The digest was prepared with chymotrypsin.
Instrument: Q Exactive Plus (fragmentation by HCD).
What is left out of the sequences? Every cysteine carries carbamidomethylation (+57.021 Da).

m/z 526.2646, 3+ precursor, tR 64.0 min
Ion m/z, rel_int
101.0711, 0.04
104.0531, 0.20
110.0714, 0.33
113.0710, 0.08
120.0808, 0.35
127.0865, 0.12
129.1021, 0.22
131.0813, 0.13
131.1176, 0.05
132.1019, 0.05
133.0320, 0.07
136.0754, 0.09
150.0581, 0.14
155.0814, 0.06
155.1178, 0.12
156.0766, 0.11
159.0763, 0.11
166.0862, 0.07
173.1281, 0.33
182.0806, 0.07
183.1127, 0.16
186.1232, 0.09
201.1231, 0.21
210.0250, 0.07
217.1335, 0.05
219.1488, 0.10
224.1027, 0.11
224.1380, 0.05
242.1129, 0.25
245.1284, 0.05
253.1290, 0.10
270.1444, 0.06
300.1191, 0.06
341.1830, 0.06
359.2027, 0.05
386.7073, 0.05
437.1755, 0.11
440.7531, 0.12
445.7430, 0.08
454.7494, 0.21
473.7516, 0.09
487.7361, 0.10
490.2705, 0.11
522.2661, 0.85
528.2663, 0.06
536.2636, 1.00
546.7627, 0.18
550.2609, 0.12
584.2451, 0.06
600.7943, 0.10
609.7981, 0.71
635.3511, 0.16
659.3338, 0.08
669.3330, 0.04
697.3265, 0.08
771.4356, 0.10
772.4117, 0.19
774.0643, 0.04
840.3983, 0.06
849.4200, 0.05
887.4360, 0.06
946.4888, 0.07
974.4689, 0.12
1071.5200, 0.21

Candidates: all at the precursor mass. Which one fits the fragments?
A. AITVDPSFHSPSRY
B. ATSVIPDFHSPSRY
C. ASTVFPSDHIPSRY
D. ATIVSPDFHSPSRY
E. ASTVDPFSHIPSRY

Choice C (ASTVFPSDHIPSRY). Matched ions (b and y): 3 for A, 5 for B, 14 for C, 3 for D and 9 for E.

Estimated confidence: 99%
Fragment assignments: immonium H at 110.0714 | immonium F at 120.0808 | a_2 at 131.0813 | immonium Y at 136.0754 | b_2 at 159.0763 | internal TV-CO at 173.1281 | y_1 at 182.0806 | internal TV-H2O at 183.1127 | internal TV at 201.1231 | internal FP-CO at 217.1335 | b_3-H2O at 242.1129 | internal FP at 245.1284 | internal PSD at 300.1191 | b_4-H2O at 341.1830 | y_6^2 at 386.7073 | internal PSDH at 437.1755 | y_8^2 at 487.7361 | y_4 at 522.2661 | b_10^2 at 528.2663 | y_9^2 at 536.2636 | internal PSDHI at 550.2609 | y_10-H2O^2 at 600.7943 | y_10^2 at 609.7981 | y_5 at 635.3511 | y_11^2 at 659.3338 | y_6 at 772.4117 | y_7 at 887.4360 | y_8 at 974.4689 | y_9 at 1071.5200